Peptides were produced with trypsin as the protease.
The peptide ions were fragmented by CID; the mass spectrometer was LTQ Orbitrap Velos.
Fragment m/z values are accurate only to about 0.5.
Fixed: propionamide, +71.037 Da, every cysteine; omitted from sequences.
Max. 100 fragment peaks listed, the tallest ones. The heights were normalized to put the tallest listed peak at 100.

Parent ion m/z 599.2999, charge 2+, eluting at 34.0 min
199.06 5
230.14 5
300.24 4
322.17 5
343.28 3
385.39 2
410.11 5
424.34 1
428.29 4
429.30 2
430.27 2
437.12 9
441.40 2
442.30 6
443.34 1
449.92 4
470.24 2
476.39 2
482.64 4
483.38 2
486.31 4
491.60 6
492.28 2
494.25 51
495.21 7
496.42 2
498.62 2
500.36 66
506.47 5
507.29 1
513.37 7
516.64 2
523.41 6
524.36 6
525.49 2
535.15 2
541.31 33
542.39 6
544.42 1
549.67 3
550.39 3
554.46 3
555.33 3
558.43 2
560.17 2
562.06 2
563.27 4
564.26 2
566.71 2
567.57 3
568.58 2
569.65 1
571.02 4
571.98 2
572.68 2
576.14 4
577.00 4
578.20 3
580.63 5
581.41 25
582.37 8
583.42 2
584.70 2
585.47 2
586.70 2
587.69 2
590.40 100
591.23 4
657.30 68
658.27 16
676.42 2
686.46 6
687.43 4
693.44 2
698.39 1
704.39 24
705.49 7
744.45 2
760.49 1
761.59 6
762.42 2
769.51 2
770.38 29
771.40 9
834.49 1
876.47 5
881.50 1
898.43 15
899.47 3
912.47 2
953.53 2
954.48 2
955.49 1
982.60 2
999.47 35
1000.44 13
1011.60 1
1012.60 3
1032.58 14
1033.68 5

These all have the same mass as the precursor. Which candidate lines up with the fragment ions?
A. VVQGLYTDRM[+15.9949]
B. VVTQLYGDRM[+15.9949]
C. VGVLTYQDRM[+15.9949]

Select B (VVTQLYGDRM[+15.9949]). Compare the matched b and y ions: 10 for A, 20 for B and 8 for C.

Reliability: 0.99
Peak annotations:
300.24  b3
322.17  y2
428.29  b4
437.12  y3
494.25  y4
495.21  y4 isotope
500.36  y8^2
513.37  a5
523.41  b5-H2O
524.36  b5-NH3
525.49  b5-NH3 isotope
541.31  b5
542.39  b5 isotope
590.40  prec-H2O^2
657.30  y5
658.27  y5 isotope
676.42  a6
686.46  b6-H2O
704.39  b6
705.49  b6 isotope
761.59  b7
762.42  b7 isotope
770.38  y6
771.40  y6 isotope
876.47  b8
898.43  y7
899.47  y7 isotope
999.47  y8
1000.44  y8 isotope
1032.58  b9
1033.68  b9 isotope